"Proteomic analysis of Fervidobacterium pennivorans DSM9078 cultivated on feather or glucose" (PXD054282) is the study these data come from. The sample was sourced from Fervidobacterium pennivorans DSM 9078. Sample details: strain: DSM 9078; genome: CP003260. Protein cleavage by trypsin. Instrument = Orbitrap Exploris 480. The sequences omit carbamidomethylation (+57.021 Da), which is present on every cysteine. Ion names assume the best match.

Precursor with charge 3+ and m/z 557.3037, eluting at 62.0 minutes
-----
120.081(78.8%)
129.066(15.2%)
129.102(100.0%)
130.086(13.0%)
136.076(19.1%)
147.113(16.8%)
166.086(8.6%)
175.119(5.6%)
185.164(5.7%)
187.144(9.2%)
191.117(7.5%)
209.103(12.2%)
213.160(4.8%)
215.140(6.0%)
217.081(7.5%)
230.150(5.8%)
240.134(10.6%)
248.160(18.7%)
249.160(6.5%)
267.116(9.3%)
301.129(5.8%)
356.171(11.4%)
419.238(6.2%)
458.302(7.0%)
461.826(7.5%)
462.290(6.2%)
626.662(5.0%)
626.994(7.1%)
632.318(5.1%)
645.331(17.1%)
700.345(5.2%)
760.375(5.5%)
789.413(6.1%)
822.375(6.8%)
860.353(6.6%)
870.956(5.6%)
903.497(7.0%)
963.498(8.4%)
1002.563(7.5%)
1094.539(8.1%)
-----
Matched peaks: 175.119: y1 +R, 860.353: y6, 120.081: Imm-F, 136.076: Imm-Y
Peptide: LKLVVEKYDEMFR (60%)
Observed mass: 1668.889 Da